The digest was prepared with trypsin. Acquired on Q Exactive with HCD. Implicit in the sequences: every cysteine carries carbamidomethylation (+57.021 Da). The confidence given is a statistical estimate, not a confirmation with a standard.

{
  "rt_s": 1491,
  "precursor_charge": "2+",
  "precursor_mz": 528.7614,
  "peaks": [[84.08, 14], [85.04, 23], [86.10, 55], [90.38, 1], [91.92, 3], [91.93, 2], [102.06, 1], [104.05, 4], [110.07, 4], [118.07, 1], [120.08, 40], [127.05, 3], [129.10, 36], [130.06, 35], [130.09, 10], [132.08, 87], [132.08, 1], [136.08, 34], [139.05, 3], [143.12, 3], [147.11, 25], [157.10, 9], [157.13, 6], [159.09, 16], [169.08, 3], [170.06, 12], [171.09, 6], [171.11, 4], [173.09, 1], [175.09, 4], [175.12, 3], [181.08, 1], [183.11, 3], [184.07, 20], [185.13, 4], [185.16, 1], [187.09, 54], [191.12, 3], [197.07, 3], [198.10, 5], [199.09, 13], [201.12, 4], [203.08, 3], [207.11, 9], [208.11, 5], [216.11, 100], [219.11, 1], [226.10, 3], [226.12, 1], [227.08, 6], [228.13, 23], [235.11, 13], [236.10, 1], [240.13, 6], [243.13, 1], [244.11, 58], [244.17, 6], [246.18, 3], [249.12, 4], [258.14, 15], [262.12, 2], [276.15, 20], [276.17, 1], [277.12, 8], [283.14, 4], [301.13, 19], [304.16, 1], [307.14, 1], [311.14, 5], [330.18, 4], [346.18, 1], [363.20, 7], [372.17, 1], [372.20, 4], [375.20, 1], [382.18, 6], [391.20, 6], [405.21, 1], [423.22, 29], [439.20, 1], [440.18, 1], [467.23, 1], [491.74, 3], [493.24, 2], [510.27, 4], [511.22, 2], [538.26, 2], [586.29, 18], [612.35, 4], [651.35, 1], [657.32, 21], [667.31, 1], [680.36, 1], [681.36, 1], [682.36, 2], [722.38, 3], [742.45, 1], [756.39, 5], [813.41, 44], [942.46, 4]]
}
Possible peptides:
  GWGVAYFEK (confidence 0.99)
Elemental formula: C52H69N11O13; Monoisotopic mass: 1055.5076 Da; Mass error: +0.6 ppm; Intensity explained: 57%; Backbone bonds with an ion: 7 of 8; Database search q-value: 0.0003; From protein: Uroporphyrinogen decarboxylase (URO-D) domain-containing protein (TEPIRE1_0336, U4QIK4); Location: 323-331; Observed mass: 1055.508 Da
Assigned peaks:
y1 147.11
y2 276.15
y3 423.22
y4 586.29
y5 657.32
y6 756.39
y7 813.41
b2 244.11
b3 301.13
y1-H2O 129.10
y1-NH3 130.09
y2-H2O 258.14
y3-H2O 405.21
y8-NH3(2+) 491.74
b2-H2O 226.10
a2 216.11
internal-VA-CO 143.12
internal-GV 157.10
internal-VA 171.11
internal-AY-CO 207.11
internal-GVA 228.13
internal-AY 235.11
internal-FE-CO 249.12
internal-FE 277.12
internal-YF-CO 283.14
internal-YF 311.14
internal-AYF 382.18
internal-GVAY 391.20
internal-YFE 440.18
internal-AYFE 511.22
K-NH3 immonium 84.08
E immonium 102.06
F immonium 120.08
Y immonium 136.08
W immonium 159.09